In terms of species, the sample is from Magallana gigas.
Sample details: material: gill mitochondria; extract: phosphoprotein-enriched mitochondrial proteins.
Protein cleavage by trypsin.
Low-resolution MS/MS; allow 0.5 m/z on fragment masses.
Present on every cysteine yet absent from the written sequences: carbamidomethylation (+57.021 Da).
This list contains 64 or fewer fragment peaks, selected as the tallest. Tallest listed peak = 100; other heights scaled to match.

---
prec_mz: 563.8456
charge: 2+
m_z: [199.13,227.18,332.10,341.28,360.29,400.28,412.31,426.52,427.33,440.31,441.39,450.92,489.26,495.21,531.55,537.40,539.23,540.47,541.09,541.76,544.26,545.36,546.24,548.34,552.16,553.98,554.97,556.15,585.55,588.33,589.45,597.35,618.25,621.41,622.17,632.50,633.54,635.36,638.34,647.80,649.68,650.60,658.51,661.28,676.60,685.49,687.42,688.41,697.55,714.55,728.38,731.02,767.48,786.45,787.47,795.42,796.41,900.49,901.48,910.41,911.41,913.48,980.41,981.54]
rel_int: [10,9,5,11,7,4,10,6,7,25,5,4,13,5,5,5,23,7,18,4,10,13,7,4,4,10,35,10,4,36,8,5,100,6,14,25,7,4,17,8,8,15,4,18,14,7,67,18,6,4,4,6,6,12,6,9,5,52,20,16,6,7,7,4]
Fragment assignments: y3 (360.29) | y4 (489.26) | y5 (588.33) | y6 (687.42) | y7 (786.45) | y8 (900.49) | y8^2+ (450.92) | b2 (227.18) | b3 (341.28) | b4 (440.31) | b5 (539.23) | b6 (638.34) | b7 (767.48) | b6-NH3 (621.41) | a2 (199.13) | a4 (412.31) | p-H2O^2+ (554.97) | b4 13C (441.39) | y5 13C (589.45) | y6 13C (688.41) | y7 13C (787.47) | y8 13C (901.48)
Putative IDs:
#1 IINVVVENVK, 99%
Modified residues: none
Bond coverage: 6 of 9
Observed mass: 1125.677 Da
Residues the ladder does not order: N8-K10